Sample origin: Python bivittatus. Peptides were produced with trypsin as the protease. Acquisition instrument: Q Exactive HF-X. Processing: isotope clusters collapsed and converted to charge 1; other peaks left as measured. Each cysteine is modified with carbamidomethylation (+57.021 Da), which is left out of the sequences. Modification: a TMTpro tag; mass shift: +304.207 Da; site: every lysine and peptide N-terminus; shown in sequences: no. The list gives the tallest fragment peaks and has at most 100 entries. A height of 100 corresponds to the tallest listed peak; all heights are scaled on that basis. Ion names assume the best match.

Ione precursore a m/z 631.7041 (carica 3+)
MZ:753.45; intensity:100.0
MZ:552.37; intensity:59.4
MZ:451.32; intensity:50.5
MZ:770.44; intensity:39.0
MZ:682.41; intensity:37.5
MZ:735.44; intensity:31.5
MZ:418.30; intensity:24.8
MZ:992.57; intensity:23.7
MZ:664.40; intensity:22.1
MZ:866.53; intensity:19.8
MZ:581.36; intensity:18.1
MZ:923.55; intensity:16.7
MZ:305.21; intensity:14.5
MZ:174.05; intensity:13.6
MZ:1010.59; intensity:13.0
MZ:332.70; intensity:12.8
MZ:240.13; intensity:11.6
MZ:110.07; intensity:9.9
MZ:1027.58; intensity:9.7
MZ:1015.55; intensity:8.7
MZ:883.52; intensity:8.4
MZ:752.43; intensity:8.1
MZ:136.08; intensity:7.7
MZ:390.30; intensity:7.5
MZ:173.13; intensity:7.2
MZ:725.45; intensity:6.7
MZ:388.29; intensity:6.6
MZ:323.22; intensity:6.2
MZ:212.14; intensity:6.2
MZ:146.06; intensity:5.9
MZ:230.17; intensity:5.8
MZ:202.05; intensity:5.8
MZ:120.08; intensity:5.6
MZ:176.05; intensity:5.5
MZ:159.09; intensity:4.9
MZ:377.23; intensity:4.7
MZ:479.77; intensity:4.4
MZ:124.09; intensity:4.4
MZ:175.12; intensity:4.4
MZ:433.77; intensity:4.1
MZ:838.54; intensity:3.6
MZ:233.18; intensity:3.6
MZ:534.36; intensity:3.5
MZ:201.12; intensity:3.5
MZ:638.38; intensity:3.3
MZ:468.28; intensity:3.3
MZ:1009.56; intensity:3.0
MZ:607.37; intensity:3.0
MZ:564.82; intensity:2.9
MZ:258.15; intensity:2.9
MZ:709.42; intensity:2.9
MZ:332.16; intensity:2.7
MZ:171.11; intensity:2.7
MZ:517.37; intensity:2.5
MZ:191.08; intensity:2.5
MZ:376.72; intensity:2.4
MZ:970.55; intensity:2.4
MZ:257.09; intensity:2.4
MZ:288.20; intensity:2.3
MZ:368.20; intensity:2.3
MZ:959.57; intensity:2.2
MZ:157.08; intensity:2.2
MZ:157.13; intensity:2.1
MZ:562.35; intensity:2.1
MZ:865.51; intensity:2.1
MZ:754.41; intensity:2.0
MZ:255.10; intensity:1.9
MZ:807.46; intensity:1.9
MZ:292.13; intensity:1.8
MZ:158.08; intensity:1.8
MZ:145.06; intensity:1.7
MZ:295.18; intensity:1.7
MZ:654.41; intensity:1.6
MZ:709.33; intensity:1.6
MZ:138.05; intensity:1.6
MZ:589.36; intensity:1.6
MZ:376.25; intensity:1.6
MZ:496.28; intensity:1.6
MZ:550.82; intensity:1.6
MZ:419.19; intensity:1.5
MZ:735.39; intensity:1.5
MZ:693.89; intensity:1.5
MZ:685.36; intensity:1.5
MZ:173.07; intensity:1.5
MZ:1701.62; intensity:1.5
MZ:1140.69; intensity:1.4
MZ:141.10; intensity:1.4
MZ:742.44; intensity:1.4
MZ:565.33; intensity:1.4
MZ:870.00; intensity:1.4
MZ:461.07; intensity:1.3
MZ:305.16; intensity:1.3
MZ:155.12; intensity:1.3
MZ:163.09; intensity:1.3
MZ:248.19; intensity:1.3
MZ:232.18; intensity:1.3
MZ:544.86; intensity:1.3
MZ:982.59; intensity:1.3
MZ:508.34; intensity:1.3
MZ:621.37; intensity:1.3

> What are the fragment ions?
753.45 (b4); 552.37 (y2); 451.32 (y1); 770.44 (y3); 682.41 (b3); 735.44 (b4-H2O); 418.30 (b1); 992.57 (b7-H2O); 664.40 (b3-H2O); 866.53 (b5); 581.36 (b2); 923.55 (b6); 305.21 (whole tag); 1010.59 (b7); 240.13 (IGS-H2O internal); 1027.58 (y6); 883.52 (y4); 752.43 (y3-H2O); 136.08 (imm Y); 390.30 (a1); 173.13 (SL-CO internal); 725.45 (a4); 159.09 (imm W); 838.54 (a5); 534.36 (y2-H2O); 201.12 (SL internal); 1009.56 (y6-H2O); 258.15 (IGS internal); 332.16 (LW[+31.9898] internal); 171.11 (IG internal); 376.72 (y3-H2O++); 970.55 (y5); 865.51 (y4-H2O); 145.06 (GS internal); 654.41 (a3); 419.19 (SLW[+31.9898] internal); 982.59 (a7)

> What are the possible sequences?
IYTAIGSLW[+31.9898]TK
Estimated confidence: probable

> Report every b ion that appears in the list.
b1, b2, b3, b4, b5, b6 and b7.

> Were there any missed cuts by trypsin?
None were missed.